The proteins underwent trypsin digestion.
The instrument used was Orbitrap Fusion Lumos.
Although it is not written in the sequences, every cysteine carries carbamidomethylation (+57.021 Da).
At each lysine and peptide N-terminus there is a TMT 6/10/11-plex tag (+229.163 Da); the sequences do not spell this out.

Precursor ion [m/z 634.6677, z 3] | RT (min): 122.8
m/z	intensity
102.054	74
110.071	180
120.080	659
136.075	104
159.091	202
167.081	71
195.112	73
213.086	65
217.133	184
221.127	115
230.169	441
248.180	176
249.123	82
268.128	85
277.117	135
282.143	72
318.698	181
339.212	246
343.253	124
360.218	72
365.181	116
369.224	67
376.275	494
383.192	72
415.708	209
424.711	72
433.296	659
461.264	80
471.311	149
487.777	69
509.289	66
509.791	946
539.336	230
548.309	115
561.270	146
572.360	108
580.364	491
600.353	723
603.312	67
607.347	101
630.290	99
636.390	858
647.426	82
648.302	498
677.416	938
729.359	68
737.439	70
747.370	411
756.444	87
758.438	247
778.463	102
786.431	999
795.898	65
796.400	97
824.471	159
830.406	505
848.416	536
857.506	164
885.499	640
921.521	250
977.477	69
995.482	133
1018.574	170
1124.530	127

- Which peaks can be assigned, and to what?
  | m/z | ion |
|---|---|
| 102.05 | imm E |
| 120.08 | imm F |
| 230.17 | cleaved tag |
| 339.21 | y4^2+ |
| 376.28 | y1 |
| 433.30 | y2 |
| 561.27 | b3 |
| 580.36 | y3 |
| 630.29 | b4-H2O |
| 648.30 | b4 |
| 677.42 | y4 |
| 729.36 | b5-H2O |
| 747.37 | b5 |
| 778.46 | y5 |
| 830.41 | b6-H2O |
| 848.42 | b6 |
| 977.48 | b7-H2O |
| 995.48 | b7 |
| 1124.53 | b8 |

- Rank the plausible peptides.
  DSESVTFETPFGK [confident]
Another precursor seems to contribute: IQEWVPPSTPYK [z=3] - b2 471.31, y2 539.34, b3 600.35, y3 636.39, y4 737.44, b4 786.43, y5 824.47, b5 885.50, y6 921.52, y7 1018.57